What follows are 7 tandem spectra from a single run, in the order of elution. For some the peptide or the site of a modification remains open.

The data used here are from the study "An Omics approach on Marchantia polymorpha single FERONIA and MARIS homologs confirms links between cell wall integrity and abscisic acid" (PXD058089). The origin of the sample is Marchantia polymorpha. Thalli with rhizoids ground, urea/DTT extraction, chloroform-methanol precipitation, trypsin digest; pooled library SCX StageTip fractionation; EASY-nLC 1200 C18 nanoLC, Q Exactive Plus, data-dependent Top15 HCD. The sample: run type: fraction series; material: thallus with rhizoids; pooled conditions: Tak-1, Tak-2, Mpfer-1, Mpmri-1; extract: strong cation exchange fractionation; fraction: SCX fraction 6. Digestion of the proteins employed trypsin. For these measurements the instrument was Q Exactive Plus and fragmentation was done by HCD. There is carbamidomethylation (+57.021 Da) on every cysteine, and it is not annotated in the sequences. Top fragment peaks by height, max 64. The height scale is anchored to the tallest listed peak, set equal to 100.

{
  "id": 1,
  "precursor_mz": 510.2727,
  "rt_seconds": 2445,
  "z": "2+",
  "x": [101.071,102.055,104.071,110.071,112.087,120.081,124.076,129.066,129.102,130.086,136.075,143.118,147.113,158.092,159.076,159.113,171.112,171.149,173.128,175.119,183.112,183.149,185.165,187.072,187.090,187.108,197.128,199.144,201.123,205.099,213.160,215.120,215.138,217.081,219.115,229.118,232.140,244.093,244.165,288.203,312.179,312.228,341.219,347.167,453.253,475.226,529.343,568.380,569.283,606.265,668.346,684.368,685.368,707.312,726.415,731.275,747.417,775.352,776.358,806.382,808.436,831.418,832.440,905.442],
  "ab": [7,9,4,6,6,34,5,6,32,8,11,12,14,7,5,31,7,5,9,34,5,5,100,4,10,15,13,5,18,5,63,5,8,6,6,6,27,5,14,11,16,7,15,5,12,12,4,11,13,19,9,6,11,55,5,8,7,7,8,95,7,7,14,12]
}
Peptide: IVVTMQDGR picked at isotope +1, high
Formula: C42H75N13O14S
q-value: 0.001
Interpreted peaks: 101.071 immonium Q, 112.087 immonium R-NH3, 158.092 y(1)-NH3, 171.149 int. VV-CO, 173.128 int. VT-CO, 175.119 y(1), 183.112 int. VT-H2O, 185.165 a(2), 199.144 int. VV, 201.123 int. VT, 213.160 b(2), 232.140 y(2), 244.093 int. QD, 312.228 b(3), 347.167 y(3), 475.226 y(4), 606.265 y(5), 707.312 y(6), 806.382 y(7), 905.442 y(8)

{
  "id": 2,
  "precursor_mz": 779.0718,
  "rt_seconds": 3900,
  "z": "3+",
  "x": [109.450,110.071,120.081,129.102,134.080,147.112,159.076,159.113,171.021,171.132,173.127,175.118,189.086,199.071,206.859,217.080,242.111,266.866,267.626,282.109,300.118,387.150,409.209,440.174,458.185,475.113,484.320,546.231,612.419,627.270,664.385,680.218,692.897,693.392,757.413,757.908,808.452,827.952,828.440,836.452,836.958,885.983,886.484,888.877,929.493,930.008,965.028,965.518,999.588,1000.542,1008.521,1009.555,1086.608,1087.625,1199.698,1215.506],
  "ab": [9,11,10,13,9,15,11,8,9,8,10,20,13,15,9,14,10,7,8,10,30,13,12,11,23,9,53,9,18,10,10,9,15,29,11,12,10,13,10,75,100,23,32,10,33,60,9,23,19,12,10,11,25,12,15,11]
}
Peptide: DTTSASVGTEGGALSSSNVKPVLR picked at isotope +2, high
Formula: C96H165N29O38
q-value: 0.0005
Interpreted peaks: 159.076 int. SA, 175.118 y(1), 189.086 a(2), 199.071 b(2)-H2O, 217.080 b(2), 300.118 b(3)-H2O, 387.150 b(4)-H2O, 458.185 b(5)-H2O, 484.320 y(4), 612.419 y(5), 664.385 y(13)^2, 692.897 y(14)^2, 757.413 y(15)^2, 757.908 y(15)^2+i, 827.952 y(17)-NH3^2, 836.452 y(17)^2, 836.958 y(17)^2+i, 885.983 y(18)^2, 886.484 y(18)^2+i, 929.493 y(19)^2, 965.028 y(20)^2, 999.588 y(9), 1008.521 y(21)^2, 1086.608 y(10), 1199.698 y(11)

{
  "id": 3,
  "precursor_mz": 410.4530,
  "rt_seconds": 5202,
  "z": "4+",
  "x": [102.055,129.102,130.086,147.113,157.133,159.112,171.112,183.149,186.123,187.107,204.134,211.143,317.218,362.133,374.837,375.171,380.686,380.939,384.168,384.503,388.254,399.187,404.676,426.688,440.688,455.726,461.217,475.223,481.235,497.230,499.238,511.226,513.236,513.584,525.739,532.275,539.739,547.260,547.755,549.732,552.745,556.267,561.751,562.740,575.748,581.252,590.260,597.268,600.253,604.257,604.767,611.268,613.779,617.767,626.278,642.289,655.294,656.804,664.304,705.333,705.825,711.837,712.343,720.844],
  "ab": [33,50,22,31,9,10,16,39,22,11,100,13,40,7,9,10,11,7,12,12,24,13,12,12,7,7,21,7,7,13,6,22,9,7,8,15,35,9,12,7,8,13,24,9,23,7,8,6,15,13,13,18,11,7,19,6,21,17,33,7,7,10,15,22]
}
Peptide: TPLTDNSIIEEALGK with a calcium ion in place of two protons (+37.947 Da) (unlocalised), fairly high
Interpreted peaks: 102.055 immonium E, 129.102 y(1)-H2O, 130.086 y(1)-NH3, 147.113 y(1), 159.112 y(3)^2, 171.112 a(2), 183.149 int. PL-CO, 186.123 y(2)-H2O, 187.107 y(2)-NH3, 204.134 y(2), 211.143 int. PL, 317.218 y(3), 388.254 y(4), 399.187 y(7)^2, 455.726 y(8)^2, 547.260 y(10)-H2O^2, 547.755 y(10)-NH3^2, 556.267 y(10)^2, 613.779 y(11)^2, 655.294 y(12)-H2O^2, 664.304 y(12)^2, 711.837 y(13)-H2O^2, 712.343 y(13)-H2O^2+i, 720.844 y(13)^2

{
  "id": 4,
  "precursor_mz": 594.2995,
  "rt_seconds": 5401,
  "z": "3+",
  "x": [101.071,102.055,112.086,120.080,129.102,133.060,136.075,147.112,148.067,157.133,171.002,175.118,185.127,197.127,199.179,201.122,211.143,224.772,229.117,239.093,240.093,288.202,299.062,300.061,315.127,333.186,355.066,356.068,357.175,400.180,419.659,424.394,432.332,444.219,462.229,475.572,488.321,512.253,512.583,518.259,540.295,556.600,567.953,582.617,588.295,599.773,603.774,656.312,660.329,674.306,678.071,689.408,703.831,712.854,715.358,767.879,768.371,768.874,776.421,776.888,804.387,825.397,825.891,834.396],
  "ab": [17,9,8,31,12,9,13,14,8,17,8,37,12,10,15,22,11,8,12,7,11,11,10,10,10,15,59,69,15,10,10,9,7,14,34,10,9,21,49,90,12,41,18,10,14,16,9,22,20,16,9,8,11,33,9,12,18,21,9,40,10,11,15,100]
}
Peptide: LDQLIYIPLPDEASR plus a calcium ion in place of two protons (+37.947 Da), site not determined, fairly high
Interpreted peaks: 101.071 immonium Q, 102.055 immonium E, 112.086 immonium R-NH3, 136.075 immonium Y, 175.118 y(1), 201.122 a(2), 229.117 b(2), 333.186 y(3), 357.175 b(3), 444.219 y(4)-H2O, 462.229 y(4), 475.572 y(12)^3, 518.259 y(13)^3, 556.600 y(14)^3, 588.295 p-H2O^3, 599.773 y(10)^2, 656.312 y(11)^2, 712.854 y(12)^2, 767.879 y(13)-H2O^2, 768.371 y(13)-NH3^2, 768.874 y(13)-NH3^2+i, 776.888 y(13)^2, 825.397 y(14)-H2O^2, 825.891 y(14)-NH3^2, 834.396 y(14)^2

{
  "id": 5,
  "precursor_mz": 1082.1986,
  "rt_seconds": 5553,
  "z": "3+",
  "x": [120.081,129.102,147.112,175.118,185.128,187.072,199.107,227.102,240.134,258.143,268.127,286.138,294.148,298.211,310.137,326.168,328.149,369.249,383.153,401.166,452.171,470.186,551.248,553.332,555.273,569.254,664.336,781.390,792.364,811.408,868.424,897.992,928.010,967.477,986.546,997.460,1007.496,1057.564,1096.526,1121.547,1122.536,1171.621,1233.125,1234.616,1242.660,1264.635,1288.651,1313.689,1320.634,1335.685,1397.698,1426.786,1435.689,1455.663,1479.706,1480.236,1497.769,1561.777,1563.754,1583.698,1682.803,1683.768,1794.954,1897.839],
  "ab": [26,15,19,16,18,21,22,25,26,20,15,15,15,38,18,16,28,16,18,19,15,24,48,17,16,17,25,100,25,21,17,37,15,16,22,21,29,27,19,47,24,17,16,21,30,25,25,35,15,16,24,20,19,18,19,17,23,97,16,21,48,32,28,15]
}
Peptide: EGVDSVEGVEGHIFQVPETLNTEILEQM[+15.9949]K picked at isotope +1, high
Formula: C140H223N35O51S
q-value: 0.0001
Interpreted peaks: 120.081 immonium F, 129.102 y(1)-H2O, 147.112 y(1), 187.072 b(2), 199.107 int. PE-CO, 227.102 int. PE, 258.143 a(3), 268.127 b(3)-H2O, 286.138 b(3), 294.148 y(2), 310.137 int. PET-H2O, 326.168 int. VPE, 328.149 int. PET, 383.153 b(4)-H2O, 401.166 b(4), 470.186 b(5)-H2O, 551.248 y(4), 555.273 int. PETLN, 569.254 b(6)-H2O, 664.336 y(5), 781.390 y(13)^2, 792.364 b(15)^2, 1007.496 y(8), 1121.547 y(9), 1234.616 y(10), 1264.635 y(22)^2, 1320.634 y(23)-NH3^2, 1335.685 y(11), 1455.663 b(14), 1479.706 y(26)^2, 1497.769 y(13)-CH4SO, 1561.777 y(13), 1682.803 b(16)

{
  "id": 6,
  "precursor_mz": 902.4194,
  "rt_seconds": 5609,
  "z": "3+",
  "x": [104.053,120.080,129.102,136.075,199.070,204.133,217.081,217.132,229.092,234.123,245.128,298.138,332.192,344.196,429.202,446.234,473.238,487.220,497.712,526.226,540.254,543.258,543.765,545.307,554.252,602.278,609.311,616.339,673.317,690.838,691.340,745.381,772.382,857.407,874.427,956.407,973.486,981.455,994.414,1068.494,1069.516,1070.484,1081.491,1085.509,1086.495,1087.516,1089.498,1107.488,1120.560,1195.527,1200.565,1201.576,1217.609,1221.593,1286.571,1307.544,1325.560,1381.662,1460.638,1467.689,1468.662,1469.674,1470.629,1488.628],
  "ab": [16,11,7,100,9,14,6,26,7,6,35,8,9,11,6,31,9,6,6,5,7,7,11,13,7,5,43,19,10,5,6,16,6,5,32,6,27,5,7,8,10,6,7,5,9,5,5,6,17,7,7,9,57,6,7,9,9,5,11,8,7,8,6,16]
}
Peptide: no reliable match

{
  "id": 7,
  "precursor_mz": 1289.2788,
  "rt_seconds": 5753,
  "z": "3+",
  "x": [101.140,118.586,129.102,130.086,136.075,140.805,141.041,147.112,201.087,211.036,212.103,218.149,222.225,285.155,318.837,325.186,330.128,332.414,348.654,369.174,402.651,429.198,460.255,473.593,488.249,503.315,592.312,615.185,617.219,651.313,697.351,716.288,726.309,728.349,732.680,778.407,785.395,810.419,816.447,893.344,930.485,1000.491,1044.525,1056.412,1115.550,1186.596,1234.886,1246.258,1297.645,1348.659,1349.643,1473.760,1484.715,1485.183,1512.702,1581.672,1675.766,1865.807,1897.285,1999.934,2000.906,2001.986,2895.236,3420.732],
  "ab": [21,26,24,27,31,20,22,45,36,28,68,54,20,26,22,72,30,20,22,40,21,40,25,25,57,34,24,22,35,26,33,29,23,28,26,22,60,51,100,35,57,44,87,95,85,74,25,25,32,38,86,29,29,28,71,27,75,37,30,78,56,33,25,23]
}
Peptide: QVGM[+15.9949]SDVCYPDSLIGNIPNIYYYAANNPSEATIAK picked at isotope +1, fairly high
Formula: C170H258N42O57S2
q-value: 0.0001
Interpreted peaks: 129.102 y(1)-H2O, 130.086 y(1)-NH3, 136.075 immonium Y, 147.112 y(1), 201.087 int. EA, 212.103 int. PN, 218.149 y(2), 285.155 b(3), 325.186 int. NIP, 488.249 int. PNIY, 503.315 y(5), 617.219 b(6)-NH3, 651.313 int. PNIYY, 716.288 b(7)-NH3, 816.447 y(8), 893.344 b(8), 930.485 y(9), 1000.491 y(18)^2, 1044.525 y(10), 1056.412 b(9), 1115.550 y(11), 1186.596 y(12), 1349.643 y(13), 1512.702 y(14), 1581.672 b(14), 1675.766 y(15), 1865.807 b(17), 1999.934 y(18)